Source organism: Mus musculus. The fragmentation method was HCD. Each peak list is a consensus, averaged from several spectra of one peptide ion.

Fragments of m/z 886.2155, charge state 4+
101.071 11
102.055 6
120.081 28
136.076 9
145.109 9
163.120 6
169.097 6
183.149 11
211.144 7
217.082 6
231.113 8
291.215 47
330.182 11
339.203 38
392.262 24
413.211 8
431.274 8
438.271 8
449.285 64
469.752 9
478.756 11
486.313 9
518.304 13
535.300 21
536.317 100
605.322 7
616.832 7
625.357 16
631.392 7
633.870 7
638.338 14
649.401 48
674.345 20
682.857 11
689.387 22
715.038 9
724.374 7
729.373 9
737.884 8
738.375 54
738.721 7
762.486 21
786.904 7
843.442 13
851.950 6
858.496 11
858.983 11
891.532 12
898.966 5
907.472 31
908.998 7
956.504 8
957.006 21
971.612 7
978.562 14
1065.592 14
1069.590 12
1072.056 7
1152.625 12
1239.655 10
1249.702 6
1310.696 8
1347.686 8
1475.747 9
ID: (itraq4)-SK(itraq4)S(ph)ATLLYDQPLQVFTAASSSSELLSGTK(itraq4)
Reliability: likely
Not ruled out: (itraq4)-SK(itraq4)SAT(ph)LLYDQPLQVFTAASSSSELLSGTK(itraq4) (unlikely); (itraq4)-S(ph)K(itraq4)SATLLYDQPLQVFTAASSSSELLSGTK(itraq4) (unlikely)
The fragments leave the site open.
Protein match: Erbin (Erbin, Q80TH2) | Protein positions: 910-938 | Protein's organism: Mus musculus
Identified fragments (first sequence): y1 291.215; y2 392.262; y3 449.285; y4 536.317; y5 649.401; y6 762.486; y7 891.532; y8 978.562; y9 1065.592; y10 1152.625; y11 1239.655; y12 1310.696; b6 956.504; b6^2+ 478.756; b7 1069.590; b7^2+ 535.300; b8^2+ 616.832; b9 1347.686; b9^2+ 674.345; b10 1475.747; b10^2+ 738.375; b11^2+ 786.904; b13^2+ 907.472; b14^2+ 957.006; y3-H2O 431.274; y4-H2O 518.304; y5-H2O 631.392; y13-NH3^2+ 682.857; b5-H2O^2+ 413.211; b6-H2O^2+ 469.752; b7-H3PO4 971.612; b9-H3PO4 1249.702; b9-H3PO4^2+ 625.357; b10-H3PO4^2+ 689.387; b10-H2O^2+ 729.373; b13-NH3^2+ 898.966; b16-H2O^2+ 1072.056; int. PL-CO 183.149; int. PL 211.144; int. SE 217.082; int. QPL 339.203; int. PLQV 438.271; Q immonium 101.071; E immonium 102.055; F immonium 120.081; Y immonium 136.076; whole tag 145.109